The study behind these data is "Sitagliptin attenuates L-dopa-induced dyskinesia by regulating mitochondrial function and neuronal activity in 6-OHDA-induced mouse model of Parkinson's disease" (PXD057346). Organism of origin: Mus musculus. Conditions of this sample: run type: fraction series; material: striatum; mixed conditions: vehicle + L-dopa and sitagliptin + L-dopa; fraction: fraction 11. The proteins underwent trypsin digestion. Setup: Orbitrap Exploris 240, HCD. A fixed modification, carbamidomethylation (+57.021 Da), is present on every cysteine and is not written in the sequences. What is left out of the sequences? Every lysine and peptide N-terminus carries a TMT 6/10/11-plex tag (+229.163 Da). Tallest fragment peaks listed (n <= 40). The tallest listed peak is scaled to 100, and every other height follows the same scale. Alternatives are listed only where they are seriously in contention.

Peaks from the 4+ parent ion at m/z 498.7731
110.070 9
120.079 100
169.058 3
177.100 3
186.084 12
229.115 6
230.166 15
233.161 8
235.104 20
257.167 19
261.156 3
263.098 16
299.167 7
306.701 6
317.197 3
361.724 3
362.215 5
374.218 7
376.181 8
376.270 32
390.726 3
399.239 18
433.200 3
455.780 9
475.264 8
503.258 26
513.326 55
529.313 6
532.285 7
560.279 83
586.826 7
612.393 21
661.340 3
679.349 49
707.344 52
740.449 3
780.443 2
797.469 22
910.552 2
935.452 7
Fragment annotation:
y1: 376.270
y2: 513.326
y2^2: 257.167
y3: 612.393
y3^2: 306.701
y4: 740.449
y5: 797.469
y5^2: 399.239
y6: 910.552
y6^2: 455.780
y7^2: 529.313
y8^2: 586.826
b1: 317.197
b2: 374.218
b3: 503.258
b4: 560.279
b5: 707.344
b7: 935.452
y4-NH3^2: 362.215
y5-NH3: 780.443
y5-NH3^2: 390.726
a3: 475.264
a4: 532.285
a5: 679.349
internal-GQ: 186.084
internal-ID: 229.115
internal-FI-CO: 233.161
internal-DF-CO: 235.104
internal-FI: 261.156
internal-DF: 263.098
internal-IGQ: 299.167
internal-FID: 376.181
internal-GFID: 433.200
H immonium: 110.070
F immonium: 120.079
intact tag: 230.166
Top hit: SGEGFIDFIGQVHK
Probability: 0.99
Modified residues: only the fixed ones
Chemical formula: C86[13C]8H144N20[15N]2O25
Backbone bonds with an ion: 13 of 13
Neutral mass: 1991.063 Da
Order not shown by the fragments: none